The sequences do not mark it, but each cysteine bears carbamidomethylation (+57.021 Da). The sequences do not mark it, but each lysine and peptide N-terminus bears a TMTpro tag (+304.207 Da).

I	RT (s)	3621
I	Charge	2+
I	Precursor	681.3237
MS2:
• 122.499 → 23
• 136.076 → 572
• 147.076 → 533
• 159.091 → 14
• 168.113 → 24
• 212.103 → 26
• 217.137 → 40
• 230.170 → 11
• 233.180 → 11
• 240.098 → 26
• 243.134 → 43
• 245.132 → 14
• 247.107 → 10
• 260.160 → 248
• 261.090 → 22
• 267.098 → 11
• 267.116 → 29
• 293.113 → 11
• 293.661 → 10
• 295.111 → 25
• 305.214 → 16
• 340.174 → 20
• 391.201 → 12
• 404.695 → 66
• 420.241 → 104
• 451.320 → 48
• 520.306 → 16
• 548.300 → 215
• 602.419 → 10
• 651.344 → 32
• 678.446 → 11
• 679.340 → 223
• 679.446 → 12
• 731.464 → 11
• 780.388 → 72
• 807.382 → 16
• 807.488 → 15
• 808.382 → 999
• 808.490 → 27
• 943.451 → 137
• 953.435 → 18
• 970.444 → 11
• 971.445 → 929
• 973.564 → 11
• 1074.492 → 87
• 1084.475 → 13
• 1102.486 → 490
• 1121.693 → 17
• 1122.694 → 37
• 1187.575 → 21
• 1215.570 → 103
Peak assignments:
y1: 147.076
y2: 260.160
y3: 391.201
b1: 420.241
b2: 548.300
b3: 679.340
b4: 808.382
b5: 971.445
b6: 1102.486
b7: 1215.570
y2-NH3: 243.134
b5-H2O: 953.435
b6-H2O: 1084.475
a2: 520.306
a3: 651.344
a4: 780.388
a5: 943.451
a6: 1074.492
a7: 1187.575
int(ML-CO): 217.137
int(ML): 245.132
int(ME): 261.090
int(YM-CO): 267.116
int(EY): 293.113
int(YM): 295.111
Y immonium: 136.076
whole tag: 305.214
Best hit: DQMEYMLQ [99%]
Mods: only the fixed ones | Elemental formula: C52[13C]7H93N11[15N]2O19S2 | Explained intensity: 91% | Backbone bonds with an ion: 7 of 7 | Organism: Mus musculus | Measured neutral mass: 1360.633 Da | Specificity: one end was not made by the enzyme | Order not fixed by the main ion series: none

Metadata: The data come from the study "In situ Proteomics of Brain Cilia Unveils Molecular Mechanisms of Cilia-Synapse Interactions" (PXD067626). The specimen is from Mus musculus. Conditions of this sample: extract: streptavidin-enriched biotinylated proteins; fraction: fraction 3. Proteolysis: trypsin. Fragmentation was carried out by HCD.